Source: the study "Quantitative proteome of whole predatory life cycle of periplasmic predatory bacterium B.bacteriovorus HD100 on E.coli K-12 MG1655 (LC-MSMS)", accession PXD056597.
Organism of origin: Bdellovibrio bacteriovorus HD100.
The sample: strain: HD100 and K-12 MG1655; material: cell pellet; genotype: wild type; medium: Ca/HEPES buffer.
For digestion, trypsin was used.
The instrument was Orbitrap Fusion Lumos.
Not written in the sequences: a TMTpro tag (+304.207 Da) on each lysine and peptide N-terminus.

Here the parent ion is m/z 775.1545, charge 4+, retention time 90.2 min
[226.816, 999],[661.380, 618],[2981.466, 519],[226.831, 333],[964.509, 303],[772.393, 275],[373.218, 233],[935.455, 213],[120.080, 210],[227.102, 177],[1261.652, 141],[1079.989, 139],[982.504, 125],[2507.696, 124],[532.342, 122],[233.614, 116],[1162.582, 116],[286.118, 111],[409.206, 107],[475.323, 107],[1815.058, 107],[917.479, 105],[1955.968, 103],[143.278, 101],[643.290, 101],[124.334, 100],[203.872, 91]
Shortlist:
1. GLGEFSSVPEISDTLVNLYGNEVPTR [90%]
Formula: C131[13C]7H218N32[15N]2O46
Precursor error: -1.6 ppm
Cleavages seen: 9 of 25
Source protein: Efflux transporter (nolG, Q6MIU0)
Position in protein: 230-255
Order not fixed by the main ion series: G1-L2, F5-S7, V8-L15, N17-L18, G20-V23, P24-R26
Fragment ions: y_3 (373.218), y_7 (772.393), y_8 (935.455), y_10 (1162.582), y_11 (1261.652), b_2 (475.323), b_3 (532.342), b_4 (661.380), b_7 (982.504), b_7-H2O (964.509), int. PE (227.102), int. PEISDT (643.290), imm(F) (120.080)